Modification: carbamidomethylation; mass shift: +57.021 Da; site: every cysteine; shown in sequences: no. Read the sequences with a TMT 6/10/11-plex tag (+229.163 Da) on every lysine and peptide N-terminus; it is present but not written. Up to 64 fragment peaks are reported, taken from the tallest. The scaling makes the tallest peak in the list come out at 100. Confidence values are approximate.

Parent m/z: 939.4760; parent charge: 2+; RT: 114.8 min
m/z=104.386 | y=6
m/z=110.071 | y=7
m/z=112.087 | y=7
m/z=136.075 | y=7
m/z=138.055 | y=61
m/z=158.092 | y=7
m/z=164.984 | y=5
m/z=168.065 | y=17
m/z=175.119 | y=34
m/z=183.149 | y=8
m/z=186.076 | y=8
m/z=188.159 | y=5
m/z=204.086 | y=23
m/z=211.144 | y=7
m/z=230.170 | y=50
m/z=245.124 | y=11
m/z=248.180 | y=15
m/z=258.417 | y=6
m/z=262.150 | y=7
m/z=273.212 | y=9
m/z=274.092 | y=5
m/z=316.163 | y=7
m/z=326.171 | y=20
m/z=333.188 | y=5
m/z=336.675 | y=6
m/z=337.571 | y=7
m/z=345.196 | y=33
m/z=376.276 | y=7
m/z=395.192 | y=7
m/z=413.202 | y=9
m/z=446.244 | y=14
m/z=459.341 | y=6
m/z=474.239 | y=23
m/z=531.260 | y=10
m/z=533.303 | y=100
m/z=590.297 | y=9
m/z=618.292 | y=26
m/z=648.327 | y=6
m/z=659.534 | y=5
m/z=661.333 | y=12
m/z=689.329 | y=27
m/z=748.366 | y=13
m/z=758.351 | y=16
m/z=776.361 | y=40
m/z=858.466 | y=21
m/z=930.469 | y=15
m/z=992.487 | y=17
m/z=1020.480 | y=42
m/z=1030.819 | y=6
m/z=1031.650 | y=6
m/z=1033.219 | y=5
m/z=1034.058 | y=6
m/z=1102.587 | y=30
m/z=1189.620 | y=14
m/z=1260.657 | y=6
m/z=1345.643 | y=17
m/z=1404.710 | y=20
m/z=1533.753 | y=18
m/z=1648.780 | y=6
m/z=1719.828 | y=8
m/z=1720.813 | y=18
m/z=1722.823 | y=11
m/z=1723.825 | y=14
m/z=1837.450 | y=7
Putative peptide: DEGSASPFPLDSLASR
How sure: 0.99
Mass error: +0.3 ppm
Bonds covered: 12 of 15
From protein: Stonin-1 (Ston1, Q8CDJ8)
Position in protein: 184-199
Organism: Mus musculus
Order taken from the database: P7-F8, P9-L10, S12-L13
Identified fragments:
m/z=104.386 | y=6 | annotation=?
m/z=110.071 | y=7 | annotation=?
m/z=112.087 | y=7 | annotation=immonium R-NH3
m/z=136.075 | y=7 | annotation=?
m/z=138.055 | y=61 | annotation=?
m/z=158.092 | y=7 | annotation=y1-NH3
m/z=164.984 | y=5 | annotation=?
m/z=168.065 | y=17 | annotation=?
m/z=175.119 | y=34 | annotation=y1
m/z=183.149 | y=8 | annotation=int(PL-CO)
m/z=186.076 | y=8 | annotation=?
m/z=188.159 | y=5 | annotation=?
m/z=204.086 | y=23 | annotation=?
m/z=211.144 | y=7 | annotation=int(PL)
m/z=230.170 | y=50 | annotation=intact tag
m/z=245.124 | y=11 | annotation=y2-NH3
m/z=248.180 | y=15 | annotation=?
m/z=258.417 | y=6 | annotation=?
m/z=262.150 | y=7 | annotation=y2
m/z=273.212 | y=9 | annotation=?
m/z=274.092 | y=5 | annotation=?
m/z=316.163 | y=7 | annotation=y3-NH3
m/z=326.171 | y=20 | annotation=int(PLD)
m/z=333.188 | y=5 | annotation=y3
m/z=336.675 | y=6 | annotation=?
m/z=337.571 | y=7 | annotation=?
m/z=345.196 | y=33 | annotation=b1
m/z=376.276 | y=7 | annotation=?
m/z=395.192 | y=7 | annotation=?
m/z=413.202 | y=9 | annotation=int(PLDS)
m/z=446.244 | y=14 | annotation=a2
m/z=459.341 | y=6 | annotation=?
m/z=474.239 | y=23 | annotation=b2
m/z=531.260 | y=10 | annotation=b3
m/z=533.303 | y=100 | annotation=y5
m/z=590.297 | y=9 | annotation=a4
m/z=618.292 | y=26 | annotation=b4
m/z=648.327 | y=6 | annotation=y6
m/z=659.534 | y=5 | annotation=?
m/z=661.333 | y=12 | annotation=a5
m/z=689.329 | y=27 | annotation=b5
m/z=748.366 | y=13 | annotation=a6
m/z=758.351 | y=16 | annotation=b6-H2O
m/z=776.361 | y=40 | annotation=b6
m/z=858.466 | y=21 | annotation=y8
m/z=930.469 | y=15 | annotation=parent-H2O++
m/z=992.487 | y=17 | annotation=a8
m/z=1020.480 | y=42 | annotation=b8
m/z=1030.819 | y=6 | annotation=?
m/z=1031.650 | y=6 | annotation=?
m/z=1033.219 | y=5 | annotation=?
m/z=1034.058 | y=6 | annotation=?
m/z=1102.587 | y=30 | annotation=y10
m/z=1189.620 | y=14 | annotation=y11
m/z=1260.657 | y=6 | annotation=y12
m/z=1345.643 | y=17 | annotation=b11
m/z=1404.710 | y=20 | annotation=y14
m/z=1533.753 | y=18 | annotation=y15
m/z=1648.780 | y=6 | annotation=?
m/z=1719.828 | y=8 | annotation=?
m/z=1720.813 | y=18 | annotation=?
m/z=1722.823 | y=11 | annotation=?
m/z=1723.825 | y=14 | annotation=?
m/z=1837.450 | y=7 | annotation=?

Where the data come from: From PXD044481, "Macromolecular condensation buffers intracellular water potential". The material is from Mus musculus. Sample conditions: material: primary lung fibroblasts; tmt channels: control, hypoosmotic, hyperosmotic, low temperature, high temperature (duplicates) mixed in one run. Protein cleavage by trypsin. How were the spectra acquired? On Q Exactive, using HCD.